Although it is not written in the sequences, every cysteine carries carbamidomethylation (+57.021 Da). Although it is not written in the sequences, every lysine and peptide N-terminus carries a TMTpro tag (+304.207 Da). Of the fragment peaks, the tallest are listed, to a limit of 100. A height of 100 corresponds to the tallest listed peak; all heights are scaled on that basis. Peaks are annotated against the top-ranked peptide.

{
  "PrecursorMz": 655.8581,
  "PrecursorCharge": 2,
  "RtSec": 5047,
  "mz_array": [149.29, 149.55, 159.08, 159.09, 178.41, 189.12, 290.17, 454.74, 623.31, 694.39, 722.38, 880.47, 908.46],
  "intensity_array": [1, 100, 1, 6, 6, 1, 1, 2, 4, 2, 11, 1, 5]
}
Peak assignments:
159.09: immonium W
189.12: y2
290.17: y3
623.31: b3
694.39: a4
722.38: b4
880.47: a5
908.46: b5
Candidate: GCTVWLTGL [high]
Calculated mass: 1309.7025 Da
Explained intensity: 22%
Cleavages seen: 5 of 8
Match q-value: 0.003
Measured neutral mass: 1309.702 Da
Specificity: one end was not made by the enzyme
Stretches of unproven order: G1-T3, G8-L9

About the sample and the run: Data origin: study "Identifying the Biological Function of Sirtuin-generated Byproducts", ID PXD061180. The analysed material came from Homo sapiens. Recorded for this sample: strain: HCT116; material: cell lysate; extract: soluble fraction after 48-58 °C heat gradient; multiplexed treatments: water control, O-acetyl-ADP-ribose, ADP-ribose, nicotinamide, NAD, AMP (1 mM each). Proteins were subjected to digestion with trypsin. MS instrument: Orbitrap Fusion Lumos | fragmentation: HCD.